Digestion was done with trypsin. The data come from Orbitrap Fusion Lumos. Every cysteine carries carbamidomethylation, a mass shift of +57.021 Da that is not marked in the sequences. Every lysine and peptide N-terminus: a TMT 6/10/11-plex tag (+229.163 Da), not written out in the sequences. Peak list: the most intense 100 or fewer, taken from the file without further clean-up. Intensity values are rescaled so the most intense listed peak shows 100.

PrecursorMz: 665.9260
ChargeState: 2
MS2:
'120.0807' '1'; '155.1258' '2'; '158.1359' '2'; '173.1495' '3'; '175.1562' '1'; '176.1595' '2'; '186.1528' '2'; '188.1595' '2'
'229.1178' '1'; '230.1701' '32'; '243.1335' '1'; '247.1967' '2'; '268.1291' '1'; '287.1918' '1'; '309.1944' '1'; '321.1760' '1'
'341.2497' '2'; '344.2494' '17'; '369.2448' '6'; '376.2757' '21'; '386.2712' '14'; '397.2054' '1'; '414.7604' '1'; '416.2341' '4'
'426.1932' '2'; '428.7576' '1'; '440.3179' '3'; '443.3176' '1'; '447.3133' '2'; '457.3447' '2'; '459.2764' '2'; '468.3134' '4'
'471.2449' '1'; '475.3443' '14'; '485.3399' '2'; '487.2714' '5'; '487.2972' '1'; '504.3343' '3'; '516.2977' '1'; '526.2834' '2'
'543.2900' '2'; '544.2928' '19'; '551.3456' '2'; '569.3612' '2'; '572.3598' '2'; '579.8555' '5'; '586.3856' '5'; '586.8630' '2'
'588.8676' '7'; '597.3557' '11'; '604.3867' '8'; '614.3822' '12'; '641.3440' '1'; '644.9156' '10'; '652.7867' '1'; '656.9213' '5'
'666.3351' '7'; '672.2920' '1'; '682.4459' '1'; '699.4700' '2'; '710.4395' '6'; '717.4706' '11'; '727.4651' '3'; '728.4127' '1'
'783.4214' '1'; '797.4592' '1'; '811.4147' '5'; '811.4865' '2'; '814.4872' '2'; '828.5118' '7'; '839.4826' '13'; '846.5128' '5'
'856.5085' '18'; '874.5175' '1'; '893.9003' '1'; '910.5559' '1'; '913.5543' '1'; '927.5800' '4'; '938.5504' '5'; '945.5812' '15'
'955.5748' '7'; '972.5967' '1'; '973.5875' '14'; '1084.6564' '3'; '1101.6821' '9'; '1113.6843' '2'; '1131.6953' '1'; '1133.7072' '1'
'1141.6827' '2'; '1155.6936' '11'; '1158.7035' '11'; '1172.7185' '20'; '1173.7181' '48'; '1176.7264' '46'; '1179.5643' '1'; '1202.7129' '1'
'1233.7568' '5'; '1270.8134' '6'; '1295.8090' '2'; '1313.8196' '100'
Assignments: 376.2757 [y1 +K], 475.3443 [y2 +V], 604.3867 [y3 +E], 717.4706 [y4 +I], 846.5128 [y5 +E], 945.5812 [y6 +V], 386.2712 [b1 +R], 485.3399 [b2 +V], 614.3822 [b3 +E], 727.4651 [b4 +I], 856.5085 [b5 +E], 428.7576 [b5(2+)], 955.5748 [b6 +V], 468.3134 [b2-NH3], 597.3557 [b3-NH3], 710.4395 [b4-NH3], 839.4826 [b5-NH3], 938.5504 [b6-NH3], 457.3447 [a2], 586.3856 [a3], 699.4700 [a4], 828.5118 [a5], 927.5800 [a6], 656.9213 [parent-H2O(2+)], 471.2449 [int(VEIE)], 230.1701 [whole tag]
Peptide: RVEIEVK, probability 0.99
Chemical formula: C54[13C]8H109N13[15N]2O16; Intensity explained: 34%; Cleavages seen: 6 of 6; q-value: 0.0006; Residues the ladder does not order: none